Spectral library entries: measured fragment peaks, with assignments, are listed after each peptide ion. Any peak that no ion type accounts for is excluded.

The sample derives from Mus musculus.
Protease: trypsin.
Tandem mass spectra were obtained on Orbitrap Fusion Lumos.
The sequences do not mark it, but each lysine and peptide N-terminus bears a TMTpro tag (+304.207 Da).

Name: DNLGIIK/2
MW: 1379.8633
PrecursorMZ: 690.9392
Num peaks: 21
305.213 23 whole tag
392.246 8 a1+
398.239 5 int NLGI
420.240 63 b1+
451.319 100 y1+
506.288 6 a2+
534.283 41 b2+
564.403 78 y2+
619.372 26 a3+
647.367 51 b3+
677.487 18 y3+
681.933 9 parent-H2O++
704.389 67 b4+
734.508 61 y4+
789.478 29 a5+
817.472 94 b5+
847.593 18 y5+
902.561 5 a6+
930.556 74 b6+
944.610 3 y6-NH3+
961.634 41 y6+
Probability correct: 99%

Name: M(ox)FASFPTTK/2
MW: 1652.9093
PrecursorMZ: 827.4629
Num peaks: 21
120.081 6 Imm-F
305.214 32 whole tag
451.321 53 y1+
452.250 13 b1+
535.318 10 b2-CH4SO+
552.369 21 y2+
571.321 7 a2+
599.319 8 b2+
606.358 16 b3-CH4SO+
670.355 12 b3+
693.388 22 b4-CH4SO+
732.458 8 y4-H2O+
750.469 100 y4+
757.391 12 b4+
840.458 32 b5-CH4SO+
886.449 10 b5-H2O+
897.539 19 y5+
904.455 19 b5+
984.571 21 y6+
1055.604 8 y7+
1202.674 9 y8+
Probability correct: 99%

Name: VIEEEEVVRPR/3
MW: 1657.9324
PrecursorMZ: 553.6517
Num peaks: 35
112.087 12 Imm-R-NH3
175.119 54 y1+
215.139 31 int IE-CO
231.097 10 int EE-CO
241.081 18 int EE-H2O
243.133 13 int IE
255.145 22 y2-NH3+
259.092 28 int EE
272.172 75 y2+
305.214 22 whole tag
376.287 24 a1+
404.283 100 b1+
411.246 27 y3-NH3+
428.273 14 y3+
510.314 52 y4-NH3+
517.367 72 b2+
527.341 34 y4+
609.383 32 y5-NH3+
626.410 61 y5+
646.409 82 b3+
737.442 11 y6-H2O+
738.426 35 y6-NH3+
755.452 52 y6+
775.452 58 b4+
866.485 10 y7-H2O+
867.470 22 y7-NH3+
884.494 51 y7+
904.494 35 b5+
996.511 23 y8-NH3+
1013.537 46 y8+
1033.536 22 b6+
1125.556 28 y9-NH3+
1142.580 31 y9+
1238.636 30 y10-NH3+
1255.666 51 y10+
Probability correct: 99%

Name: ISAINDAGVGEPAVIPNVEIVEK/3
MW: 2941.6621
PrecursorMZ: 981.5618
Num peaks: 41
141.102 16 int PA-CO
169.097 59 int PA
187.071 8 int DA
212.103 30 int PN
214.118 9 int NV
230.077 13 int ND
244.092 5 int DAG
268.165 61 int PAV
284.124 5 int GEP
305.214 8 whole tag
311.171 25 int PNV
343.161 10 int IND
358.137 5 int NDAG
381.250 7 int PAVI
390.301 9 a1+
418.298 35 b1+
440.214 28 int PNVE
451.319 47 y1+
505.331 14 b2+
548.374 8 a3+
553.296 17 int PNVEI
576.367 48 b3+
580.362 63 y2+
679.430 55 y3+
689.452 56 b4+
792.514 23 y4+
803.493 18 b5+
918.520 72 b6+
921.557 25 y5+
989.557 66 b7+
1020.624 9 y6+
1046.579 100 b8+
1117.644 7 y7-NH3+
1134.674 7 y7+
1145.646 40 b9+
1202.671 18 b10+
1231.721 93 y8+
1331.711 55 b11+
1344.806 11 y9+
1598.865 7 b14+
1611.957 12 y12+
Probability correct: 99%

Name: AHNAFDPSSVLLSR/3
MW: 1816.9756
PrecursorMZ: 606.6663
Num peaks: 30
110.071 11 Imm-H
120.080 10 Imm-F
158.092 6 y1-NH3+
175.118 7 y1+
185.091 4 int PS
262.150 3 y2+
305.214 6 whole tag
348.256 4 a1+
358.210 2 y3-NH3+
375.234 3 y3+
376.250 19 b1+
414.719 2 b5-NH3++
423.233 3 b5++
429.755 7 y8++
485.313 5 a2+
488.318 10 y4+
513.308 55 b2+
587.386 5 y5+
627.351 95 b3+
674.417 11 y6+
698.388 59 b4+
761.450 16 y7+
840.487 5 y8-H2O+
858.501 100 y8+
943.456 11 b6-NH3+
960.483 38 b6+
973.527 22 y9+
1120.596 16 y10+
1191.633 7 y11+
1305.676 2 y12+
Probability correct: 99%